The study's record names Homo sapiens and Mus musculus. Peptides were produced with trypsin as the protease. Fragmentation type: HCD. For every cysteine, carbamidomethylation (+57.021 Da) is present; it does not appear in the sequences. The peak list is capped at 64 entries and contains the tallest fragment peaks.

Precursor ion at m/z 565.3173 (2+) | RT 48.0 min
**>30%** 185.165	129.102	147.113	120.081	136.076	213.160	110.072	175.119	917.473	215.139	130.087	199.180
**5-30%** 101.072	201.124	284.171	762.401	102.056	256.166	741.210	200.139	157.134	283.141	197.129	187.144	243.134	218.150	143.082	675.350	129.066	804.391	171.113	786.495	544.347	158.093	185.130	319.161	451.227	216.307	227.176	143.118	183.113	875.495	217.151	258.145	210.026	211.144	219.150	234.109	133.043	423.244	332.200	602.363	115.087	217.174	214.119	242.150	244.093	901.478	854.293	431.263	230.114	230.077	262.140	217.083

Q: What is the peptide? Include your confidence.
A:
* VILEYIDHK [99%]

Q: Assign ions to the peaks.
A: 102.056: immonium E; 110.072: immonium H; 129.102: y1-18; 130.087: y1-17; 136.076: immonium Y; 147.113: y1; 185.165: a2; 213.160: b2; 284.171: y2; 675.350: y5; 804.391: y6; 917.473: y7

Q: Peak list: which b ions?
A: b2.

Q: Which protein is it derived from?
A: Choline transporter-like protein 4 (SLC44A4, Q53GD3, Homo sapiens), residues 517 to 525; number of other genes with the same peptide: 1.

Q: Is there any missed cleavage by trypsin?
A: Zero missed sites.